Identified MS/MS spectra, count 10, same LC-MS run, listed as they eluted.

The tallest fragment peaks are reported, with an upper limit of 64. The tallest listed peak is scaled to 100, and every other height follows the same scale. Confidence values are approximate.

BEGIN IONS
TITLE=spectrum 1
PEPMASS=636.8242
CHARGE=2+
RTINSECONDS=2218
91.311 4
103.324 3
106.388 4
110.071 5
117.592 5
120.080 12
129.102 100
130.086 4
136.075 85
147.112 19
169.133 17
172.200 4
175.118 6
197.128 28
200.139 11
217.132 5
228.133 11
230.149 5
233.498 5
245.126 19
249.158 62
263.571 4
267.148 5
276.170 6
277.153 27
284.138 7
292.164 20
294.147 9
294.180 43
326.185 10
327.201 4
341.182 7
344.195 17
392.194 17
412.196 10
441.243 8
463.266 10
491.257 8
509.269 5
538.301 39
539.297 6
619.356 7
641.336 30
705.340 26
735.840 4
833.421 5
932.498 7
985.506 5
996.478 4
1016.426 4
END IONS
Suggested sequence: YLYKPWQM[+15.9949]K
Assignment confidence: 99%
Calculated mass: 1271.6373 Da
Error: -2.7 ppm
Taxon: Nitrospira moscoviensis
Measured neutral mass: 1271.634 Da
Peak labels: 129.102 -> y1-H2O | 130.086 -> y1-NH3 | 136.075 -> imm Y | 147.112 -> y1 | 230.149 -> y2-CH4SO | 249.158 -> a2 | 277.153 -> b2 | 294.147 -> y2 | 412.196 -> int PWQ | 641.336 -> y5-CH4SO | 705.340 -> y5 | 833.421 -> y6 | 932.498 -> y7-CH4SO | 996.478 -> y7

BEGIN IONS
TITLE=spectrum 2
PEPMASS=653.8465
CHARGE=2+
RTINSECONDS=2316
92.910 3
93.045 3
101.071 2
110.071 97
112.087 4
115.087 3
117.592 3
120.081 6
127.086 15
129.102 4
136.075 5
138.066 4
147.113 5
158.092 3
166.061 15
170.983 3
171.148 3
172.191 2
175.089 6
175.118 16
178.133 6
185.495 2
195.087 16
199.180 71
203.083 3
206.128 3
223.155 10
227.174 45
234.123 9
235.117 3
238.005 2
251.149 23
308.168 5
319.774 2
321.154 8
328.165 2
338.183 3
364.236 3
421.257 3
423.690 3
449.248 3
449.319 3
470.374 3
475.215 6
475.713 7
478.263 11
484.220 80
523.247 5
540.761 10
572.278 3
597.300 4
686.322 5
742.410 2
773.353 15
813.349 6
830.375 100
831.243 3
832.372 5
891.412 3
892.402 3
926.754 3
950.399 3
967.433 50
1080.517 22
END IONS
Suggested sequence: LIIHGSNSFYR
Assignment confidence: 99%
Calculated mass: 1305.6830 Da
Error: -3.5 ppm
Taxon: Nitrospira moscoviensis
Measured neutral mass: 1305.678 Da
Peak labels: 110.071 -> imm H | 112.087 -> imm R-NH3 | 120.081 -> imm F | 136.075 -> imm Y | 158.092 -> y1-NH3 | 175.118 -> y1 | 195.087 -> int HG | 199.180 -> a2 | 223.155 -> int IH-CO | 227.174 -> b2 | 251.149 -> int IH | 308.168 -> int IHG | 321.154 -> y2-NH3 | 338.183 -> y2 | 421.257 -> int IIHG | 475.215 -> y8-H2O++ | 484.220 -> y8++ | 540.761 -> y9++ | 572.278 -> y4 | 597.300 -> y10++ | 686.322 -> y5 | 773.353 -> y6 | 813.349 -> y7-NH3 | 830.375 -> y7 | 950.399 -> y8-NH3 | 967.433 -> y8 | 1080.517 -> y9

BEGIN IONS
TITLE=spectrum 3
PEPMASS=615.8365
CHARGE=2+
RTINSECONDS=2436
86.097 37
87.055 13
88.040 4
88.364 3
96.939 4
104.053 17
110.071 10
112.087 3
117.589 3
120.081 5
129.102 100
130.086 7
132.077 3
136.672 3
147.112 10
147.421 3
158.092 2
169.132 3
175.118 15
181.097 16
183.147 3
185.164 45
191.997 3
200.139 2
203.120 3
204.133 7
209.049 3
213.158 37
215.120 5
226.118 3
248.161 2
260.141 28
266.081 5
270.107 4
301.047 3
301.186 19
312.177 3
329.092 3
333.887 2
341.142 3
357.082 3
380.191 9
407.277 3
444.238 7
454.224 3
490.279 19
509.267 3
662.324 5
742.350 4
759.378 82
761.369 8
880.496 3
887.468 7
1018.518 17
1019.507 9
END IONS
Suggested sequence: LVMKPGDALMR
Assignment confidence: 99%
Calculated mass: 1229.6624 Da
Error: -3.2 ppm
Taxon: Nitrospira moscoviensis
Measured neutral mass: 1229.658 Da
Peak labels: 86.097 -> imm L/I | 88.040 -> imm D | 104.053 -> imm M | 112.087 -> imm R-NH3 | 158.092 -> y1-NH3 | 175.118 -> y1 | 185.164 -> a2 | 213.158 -> b2 | 260.141 -> int MK | 270.107 -> int PGD | 341.142 -> int PGDA | 380.191 -> y7++ | 444.238 -> y8++ | 454.224 -> int PGDAL | 490.279 -> y4 | 662.324 -> y6 | 742.350 -> y7-NH3 | 759.378 -> y7 | 887.468 -> y8 | 1018.518 -> y9

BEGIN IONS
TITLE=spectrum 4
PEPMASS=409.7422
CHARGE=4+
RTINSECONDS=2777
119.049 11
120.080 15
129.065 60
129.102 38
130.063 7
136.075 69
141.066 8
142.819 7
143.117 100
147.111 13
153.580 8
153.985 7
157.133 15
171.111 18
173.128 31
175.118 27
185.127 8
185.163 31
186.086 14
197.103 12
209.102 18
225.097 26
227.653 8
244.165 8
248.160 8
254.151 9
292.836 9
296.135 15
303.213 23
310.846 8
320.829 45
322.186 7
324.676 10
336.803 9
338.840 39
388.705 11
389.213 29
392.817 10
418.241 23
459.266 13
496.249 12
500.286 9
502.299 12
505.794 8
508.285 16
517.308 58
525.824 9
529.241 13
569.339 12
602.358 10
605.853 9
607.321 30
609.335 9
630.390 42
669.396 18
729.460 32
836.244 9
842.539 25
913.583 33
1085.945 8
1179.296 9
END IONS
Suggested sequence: GAGLTVSHALVIVDRK
Assignment confidence: 99%
Calculated mass: 1634.9468 Da
Error: -4.3 ppm
Taxon: Nitrospira moscoviensis
Measured neutral mass: 1634.940 Da
Peak labels: 129.065 -> b2 | 129.102 -> y1-H2O | 147.111 -> y1 | 186.086 -> b3 | 296.135 -> int SHA | 303.213 -> y2 | 322.186 -> int HAL | 388.705 -> b9-H2O++ | 418.241 -> y3 | 500.286 -> y4-NH3 | 517.308 -> y4 | 525.824 -> y9++ | 569.339 -> y10++ | 630.390 -> y5 | 669.396 -> y12++ | 729.460 -> y6 | 842.539 -> y7 | 913.583 -> y8

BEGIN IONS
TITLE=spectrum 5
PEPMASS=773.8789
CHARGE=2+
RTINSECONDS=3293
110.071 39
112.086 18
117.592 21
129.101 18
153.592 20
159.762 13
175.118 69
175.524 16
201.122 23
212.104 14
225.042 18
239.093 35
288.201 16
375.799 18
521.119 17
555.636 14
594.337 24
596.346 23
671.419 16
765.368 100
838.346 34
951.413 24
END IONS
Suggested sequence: RFGC[+57.0215]GMEIPGGPLR
Assignment confidence: 90%
Calculated mass: 1545.7544 Da
Error: -7.2 ppm
Taxon: Nitrospira moscoviensis
Measured neutral mass: 1545.743 Da
Peak labels: 112.086 -> imm R-NH3 | 175.118 -> y1 | 212.104 -> int PGG | 288.201 -> y2 | 596.346 -> y6 | 765.368 -> precursor-NH3++ | 951.413 -> b8

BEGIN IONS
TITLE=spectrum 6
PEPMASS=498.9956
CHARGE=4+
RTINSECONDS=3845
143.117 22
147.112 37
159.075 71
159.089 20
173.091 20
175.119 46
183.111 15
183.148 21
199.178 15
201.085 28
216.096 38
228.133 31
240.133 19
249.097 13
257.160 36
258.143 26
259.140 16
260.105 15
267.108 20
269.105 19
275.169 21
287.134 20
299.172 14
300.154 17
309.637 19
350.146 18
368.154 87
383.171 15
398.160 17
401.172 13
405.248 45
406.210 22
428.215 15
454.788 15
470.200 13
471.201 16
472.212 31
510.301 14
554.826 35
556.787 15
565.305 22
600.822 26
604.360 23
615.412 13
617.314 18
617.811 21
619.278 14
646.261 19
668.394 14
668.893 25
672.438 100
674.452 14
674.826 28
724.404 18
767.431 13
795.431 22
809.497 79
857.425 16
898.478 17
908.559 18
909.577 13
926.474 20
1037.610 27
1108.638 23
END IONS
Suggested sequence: TEHMFFAEDRIPIMQK
Assignment confidence: 90%
Calculated mass: 1991.9597 Da
Error: -3.2 ppm
Taxon: Nitrospira moscoviensis
Measured neutral mass: 1991.953 Da
Peak labels: 147.112 -> y1 | 257.160 -> y2-H2O | 258.143 -> y2-NH3 | 275.169 -> y2 | 350.146 -> b3-H2O | 368.154 -> b3 | 406.210 -> y3 | 556.787 -> y9-NH3++ | 565.305 -> y9++ | 600.822 -> y10++ | 646.261 -> b5

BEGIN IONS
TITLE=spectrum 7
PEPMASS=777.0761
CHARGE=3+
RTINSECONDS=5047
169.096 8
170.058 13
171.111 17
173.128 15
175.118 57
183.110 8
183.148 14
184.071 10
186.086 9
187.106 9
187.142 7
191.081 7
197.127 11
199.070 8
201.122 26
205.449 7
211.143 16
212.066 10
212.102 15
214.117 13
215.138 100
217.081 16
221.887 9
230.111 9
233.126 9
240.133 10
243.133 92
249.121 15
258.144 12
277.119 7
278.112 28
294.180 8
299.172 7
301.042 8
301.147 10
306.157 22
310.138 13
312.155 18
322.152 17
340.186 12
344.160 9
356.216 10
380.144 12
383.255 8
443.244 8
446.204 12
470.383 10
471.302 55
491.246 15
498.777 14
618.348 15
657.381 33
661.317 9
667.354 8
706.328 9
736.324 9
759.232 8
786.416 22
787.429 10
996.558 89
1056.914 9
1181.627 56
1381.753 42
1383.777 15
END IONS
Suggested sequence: LELSEYNVSIGQPLEWPAKR
Assignment confidence: 99%
Calculated mass: 2328.2114 Da
Error: -2.1 ppm
Taxon: Nitrospira moscoviensis
Measured neutral mass: 2328.206 Da
Peak labels: 169.096 -> int PA | 171.111 -> int IG | 173.128 -> int LS-CO | 175.118 -> y1 | 183.110 -> int LS-H2O | 183.148 -> int PL-CO | 186.086 -> int GQ | 187.106 -> int VS | 199.070 -> int SE-H2O | 201.122 -> int LS | 211.143 -> int PL | 214.117 -> int NV | 215.138 -> a2 | 217.081 -> int SE | 240.133 -> int SIG-H2O | 243.133 -> b2 | 258.144 -> int SIG | 278.112 -> int YN | 299.172 -> int IGQ | 301.147 -> int NVS | 340.186 -> int PLE | 356.216 -> b3 | 380.144 -> int SEY | 443.244 -> b4 | 471.302 -> y4 | 498.777 -> y8++ | 657.381 -> y5 | 786.416 -> y6 | 996.558 -> y8 | 1181.627 -> y10 | 1381.753 -> y12

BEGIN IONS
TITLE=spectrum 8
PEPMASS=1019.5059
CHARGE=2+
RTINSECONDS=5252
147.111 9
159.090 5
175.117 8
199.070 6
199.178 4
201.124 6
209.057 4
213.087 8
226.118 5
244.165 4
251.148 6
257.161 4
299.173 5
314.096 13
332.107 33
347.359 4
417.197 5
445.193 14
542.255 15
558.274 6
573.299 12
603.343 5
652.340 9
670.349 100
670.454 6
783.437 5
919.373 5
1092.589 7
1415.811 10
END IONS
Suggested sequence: DTDLITSNTFFLPPSNQK
Assignment confidence: 90%
Calculated mass: 2037.0055 Da
Error: -4.0 ppm
Taxon: Nitrospira moscoviensis
Measured neutral mass: 2036.997 Da
Peak labels: 147.111 -> y1 | 199.070 -> b2-H2O | 257.161 -> y2-H2O | 314.096 -> b3-H2O | 332.107 -> b3 | 417.197 -> a4 | 445.193 -> b4 | 558.274 -> b5 | 573.299 -> y5 | 652.340 -> y6-H2O | 670.349 -> y6 | 783.437 -> y7

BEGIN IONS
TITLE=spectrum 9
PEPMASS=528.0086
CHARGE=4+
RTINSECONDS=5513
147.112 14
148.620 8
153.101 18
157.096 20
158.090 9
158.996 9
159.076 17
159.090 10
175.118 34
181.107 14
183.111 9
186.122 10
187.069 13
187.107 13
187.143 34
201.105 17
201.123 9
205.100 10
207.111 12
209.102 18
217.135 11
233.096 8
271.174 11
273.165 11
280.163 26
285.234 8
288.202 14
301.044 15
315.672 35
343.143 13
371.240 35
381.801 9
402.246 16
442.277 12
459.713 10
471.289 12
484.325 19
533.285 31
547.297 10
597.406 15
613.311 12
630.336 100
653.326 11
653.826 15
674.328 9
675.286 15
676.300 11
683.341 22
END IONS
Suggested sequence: HADGFFKDVDSFLPMNLR
Assignment confidence: 99%
Calculated mass: 2108.0149 Da
Error: -4.6 ppm
Taxon: Nitrospira moscoviensis
Measured neutral mass: 2108.005 Da
Peak labels: 158.090 -> y1-NH3 | 159.076 -> int AD-CO | 175.118 -> y1 | 181.107 -> a2 | 187.069 -> int AD | 209.102 -> b2 | 271.174 -> y2-NH3 | 288.202 -> y2 | 315.672 -> y5++ | 343.143 -> int PMN | 402.246 -> y3 | 459.713 -> b8++ | 533.285 -> y4 | 613.311 -> y5-NH3 | 630.336 -> y5 | 653.826 -> y11++ | 675.286 -> b6

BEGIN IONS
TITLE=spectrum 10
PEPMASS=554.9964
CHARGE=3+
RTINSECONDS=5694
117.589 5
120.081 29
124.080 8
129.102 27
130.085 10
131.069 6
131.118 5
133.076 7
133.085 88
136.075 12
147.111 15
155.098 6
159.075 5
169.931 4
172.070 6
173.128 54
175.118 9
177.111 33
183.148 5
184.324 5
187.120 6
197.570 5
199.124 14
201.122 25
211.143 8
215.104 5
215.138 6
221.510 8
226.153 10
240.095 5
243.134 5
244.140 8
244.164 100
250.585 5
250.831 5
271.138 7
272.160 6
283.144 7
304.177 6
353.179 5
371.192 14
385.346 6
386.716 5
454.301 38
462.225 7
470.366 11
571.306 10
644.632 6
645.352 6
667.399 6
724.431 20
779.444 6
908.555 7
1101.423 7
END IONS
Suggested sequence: TVIEQIAALGNVPLPK
Assignment confidence: 90%
Calculated mass: 1661.9716 Da
Error: -2.5 ppm
Taxon: Nitrospira moscoviensis
Measured neutral mass: 1661.967 Da
Peak labels: 129.102 -> y1-H2O | 130.085 -> y1-NH3 | 147.111 -> y1 | 173.128 -> a2 | 201.122 -> b2 | 226.153 -> y2-H2O | 244.164 -> y2 | 271.138 -> int GNV | 353.179 -> int IEQ-H2O | 371.192 -> int IEQ | 454.301 -> y4 | 571.306 -> b5 | 724.431 -> y7 | 908.555 -> y9

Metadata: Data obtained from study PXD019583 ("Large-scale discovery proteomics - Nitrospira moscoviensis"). Derived from Nitrospira moscoviensis. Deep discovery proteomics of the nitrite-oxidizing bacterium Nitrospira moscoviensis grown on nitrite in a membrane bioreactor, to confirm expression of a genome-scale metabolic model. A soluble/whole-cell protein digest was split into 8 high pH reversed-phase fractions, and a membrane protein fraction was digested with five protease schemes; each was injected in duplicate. Enzyme: trypsin. For these measurements the instrument was Q Exactive.